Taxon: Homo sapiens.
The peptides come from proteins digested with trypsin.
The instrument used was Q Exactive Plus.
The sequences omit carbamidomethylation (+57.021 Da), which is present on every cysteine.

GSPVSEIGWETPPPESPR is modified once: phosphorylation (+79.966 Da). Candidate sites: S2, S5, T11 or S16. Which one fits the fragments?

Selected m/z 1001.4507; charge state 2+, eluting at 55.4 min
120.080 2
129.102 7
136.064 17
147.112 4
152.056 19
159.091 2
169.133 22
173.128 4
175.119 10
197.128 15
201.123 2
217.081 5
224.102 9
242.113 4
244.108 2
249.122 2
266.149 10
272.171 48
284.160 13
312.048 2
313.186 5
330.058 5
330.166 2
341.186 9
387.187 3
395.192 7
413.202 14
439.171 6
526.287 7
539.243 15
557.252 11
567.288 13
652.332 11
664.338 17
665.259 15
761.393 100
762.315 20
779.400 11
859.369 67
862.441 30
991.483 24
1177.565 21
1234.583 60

The modification sits at S16, so the peptide is GSPVSEIGWETPPPES[Phospho]PR. ion(s): y5+ at 665.259, y6+ at 762.315 and y7+ at 859.369 | fits: S16 | does not fit: T11. On the basis of y5+ at 665.259, y6+ at 762.315 and y7+ at 859.369, the site that fits is S16, not S5. S16, not S2, is consistent with y5+ at 665.259, y6+ at 762.315 and y7+ at 859.369.

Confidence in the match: very high, 99%
Annotated peaks:
159.091 imm W
169.133 PV-CO internal
175.119 y1+
197.128 PV internal
217.081 SE internal
224.102 b3-H2O+
242.113 b3+
244.108 GW internal
266.149 SPV-H2O internal
272.171 y2+
284.160 SPV internal
313.186 a4+
330.166 SEI internal
341.186 b4+
387.187 SEIG internal
413.202 PVSE internal
439.171 y3+
526.287 PVSEI internal
539.243 b6-H2O+
557.252 b6+
567.288 y5-H3PO4+
652.332 b7-H2O+
664.338 y6-H3PO4+
665.259 y5+
761.393 y7-H3PO4+
762.315 y6+
859.369 y7+
862.441 y8-H3PO4+
991.483 y9-H3PO4+
1177.565 y10-H3PO4+
1234.583 y11-H3PO4+